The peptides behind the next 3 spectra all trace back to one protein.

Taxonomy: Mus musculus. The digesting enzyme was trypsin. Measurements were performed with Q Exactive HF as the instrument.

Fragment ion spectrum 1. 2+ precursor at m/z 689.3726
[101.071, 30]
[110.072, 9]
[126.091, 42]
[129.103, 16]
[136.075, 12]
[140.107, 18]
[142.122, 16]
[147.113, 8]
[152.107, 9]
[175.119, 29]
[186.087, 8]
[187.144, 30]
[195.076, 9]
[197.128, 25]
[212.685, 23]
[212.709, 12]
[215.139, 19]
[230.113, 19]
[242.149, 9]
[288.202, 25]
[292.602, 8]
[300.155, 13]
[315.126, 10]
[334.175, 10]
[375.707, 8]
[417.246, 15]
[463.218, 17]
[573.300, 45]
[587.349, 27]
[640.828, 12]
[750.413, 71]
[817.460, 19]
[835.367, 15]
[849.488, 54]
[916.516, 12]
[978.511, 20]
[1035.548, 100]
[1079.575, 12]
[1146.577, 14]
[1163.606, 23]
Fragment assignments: 1035.55 (y8); 750.41 (y5); 849.49 (y6); 573.30 (y9-H2O^2); 126.09 (Imm-K(ac)-NH3); 187.14 (a2); 101.07 (Imm-Q); 175.12 (y1); 587.35 (y4); 288.20 (y2); 197.13 (b2-H2O); 1163.61 (y9); 978.51 (y7); 230.11 (int TQ); 215.14 (b2); 463.22 (int YK[+42.0106]E); 417.25 (y3); 1146.58 (y9-NH3); 300.16 (int K[+42.0106]E); 136.08 (Imm-Y); 334.18 (int YK[+42.0106]); 375.71 (y5^2); 186.09 (int QG)
Suggested sequence: LTQGEVYK[+42.0106]ELR
Match probability: 99%
Alternatives: -

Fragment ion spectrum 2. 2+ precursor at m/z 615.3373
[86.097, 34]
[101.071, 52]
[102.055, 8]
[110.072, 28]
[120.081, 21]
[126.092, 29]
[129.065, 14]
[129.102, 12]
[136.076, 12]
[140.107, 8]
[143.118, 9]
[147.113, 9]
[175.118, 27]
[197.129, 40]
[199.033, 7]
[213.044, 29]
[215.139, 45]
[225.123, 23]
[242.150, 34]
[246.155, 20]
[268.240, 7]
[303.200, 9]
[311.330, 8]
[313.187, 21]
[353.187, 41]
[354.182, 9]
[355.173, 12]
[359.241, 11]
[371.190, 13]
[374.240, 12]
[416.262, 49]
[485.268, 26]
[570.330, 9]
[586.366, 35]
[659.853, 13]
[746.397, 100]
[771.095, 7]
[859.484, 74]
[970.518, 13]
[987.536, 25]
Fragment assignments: 746.40 (y6); 859.48 (y7); 101.07 (Imm-Q); 416.26 (y4); 215.14 (a2); 353.19 (b3-H2O); 586.37 (y5); 86.10 (Imm-L/I); 242.15 (int LQ); 126.09 (Imm-K(ac)-NH3); 175.12 (y1); 987.54 (y8); 225.12 (b2-H2O); 246.16 (y2); 970.52 (y8-NH3); 371.19 (b3); 359.24 (y3); 143.12 (Imm-K(ac)); 102.06 (a1)
Suggested sequence: ELQLC[+57.0215]K[+42.0106]GLAR
Match probability: 99%
Alternatives: -

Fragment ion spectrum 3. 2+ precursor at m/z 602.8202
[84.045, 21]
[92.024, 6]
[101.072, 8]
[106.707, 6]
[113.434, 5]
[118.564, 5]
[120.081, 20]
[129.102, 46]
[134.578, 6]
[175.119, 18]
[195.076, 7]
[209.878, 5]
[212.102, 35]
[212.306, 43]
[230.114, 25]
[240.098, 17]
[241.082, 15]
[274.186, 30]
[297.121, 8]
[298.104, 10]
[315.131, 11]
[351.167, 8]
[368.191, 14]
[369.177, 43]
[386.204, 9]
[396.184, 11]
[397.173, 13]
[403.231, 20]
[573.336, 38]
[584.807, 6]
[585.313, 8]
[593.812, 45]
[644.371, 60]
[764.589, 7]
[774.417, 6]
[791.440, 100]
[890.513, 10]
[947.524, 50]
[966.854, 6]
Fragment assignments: 791.44 (y6); 644.37 (y5); 947.52 (y8); 593.81 (precursor-H2O^2); 573.34 (y4); 274.19 (y2); 230.11 (a2); 84.05 (Imm-E-H2O); 120.08 (Imm-F); 403.23 (y3); 175.12 (y1); 240.10 (b2-H2O); 241.08 (b2-NH3); 397.17 (b4-NH3); 396.18 (b4-H2O); 315.13 (b3); 890.51 (y7); 298.10 (b3-NH3); 386.20 (y3-NH3); 101.07 (a1); 297.12 (b3-H2O); 774.42 (y6-NH3)
Suggested sequence: QEGVFAK[+42.0106]EVR
Match probability: 99%
Alternatives: -

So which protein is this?
Fatty acid synthase (Fasn, P19096).